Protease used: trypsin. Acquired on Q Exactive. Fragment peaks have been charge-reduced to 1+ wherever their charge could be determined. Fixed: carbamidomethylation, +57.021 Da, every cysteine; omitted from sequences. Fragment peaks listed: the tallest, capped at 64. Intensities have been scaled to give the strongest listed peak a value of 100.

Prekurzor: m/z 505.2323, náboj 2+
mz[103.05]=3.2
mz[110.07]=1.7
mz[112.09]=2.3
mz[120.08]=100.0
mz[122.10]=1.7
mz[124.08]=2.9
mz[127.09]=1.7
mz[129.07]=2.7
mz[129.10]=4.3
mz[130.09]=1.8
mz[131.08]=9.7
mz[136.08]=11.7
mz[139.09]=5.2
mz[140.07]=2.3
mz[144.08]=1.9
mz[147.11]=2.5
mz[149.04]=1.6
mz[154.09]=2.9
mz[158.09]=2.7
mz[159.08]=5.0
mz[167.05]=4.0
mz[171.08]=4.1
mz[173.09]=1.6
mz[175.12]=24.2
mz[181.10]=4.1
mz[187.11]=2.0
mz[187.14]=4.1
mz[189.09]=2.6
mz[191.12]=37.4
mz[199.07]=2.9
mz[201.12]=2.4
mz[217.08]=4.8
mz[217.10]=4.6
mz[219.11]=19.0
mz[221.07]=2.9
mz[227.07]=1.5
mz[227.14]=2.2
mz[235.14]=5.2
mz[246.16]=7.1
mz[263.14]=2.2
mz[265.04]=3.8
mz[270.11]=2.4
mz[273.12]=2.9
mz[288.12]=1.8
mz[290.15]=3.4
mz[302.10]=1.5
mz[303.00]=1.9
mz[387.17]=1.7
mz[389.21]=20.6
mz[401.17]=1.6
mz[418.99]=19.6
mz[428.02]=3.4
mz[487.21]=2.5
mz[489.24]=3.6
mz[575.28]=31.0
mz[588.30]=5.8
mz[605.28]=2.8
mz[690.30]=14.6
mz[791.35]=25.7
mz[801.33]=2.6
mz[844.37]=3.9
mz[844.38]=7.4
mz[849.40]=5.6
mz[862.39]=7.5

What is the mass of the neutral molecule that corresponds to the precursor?
With 1.00728 as the proton mass, (m/z − 1.00728) × 2 = 1008.450 Da.

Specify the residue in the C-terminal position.
Residue: arginine (R).

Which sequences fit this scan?
FATDADVDR (99%)

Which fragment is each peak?
120.08 (imm(F)), 191.12 (a2), 575.28 (y5), 791.35 (y7), 175.12 (y1), 389.21 (y3), 219.11 (b2), 690.30 (y6), 862.39 (y8), 844.38 (y8-H2O), 290.15 (y2), 273.12 (y2-NH3), 158.09 (y1-NH3), 487.21 (y4-NH3), 270.11 (internal ATD-H2O), 112.09 (imm(R-NH3)), 288.12 (internal ATD), 387.17 (y7-H2O^2), 173.09 (internal AT), 302.10 (internal DAD)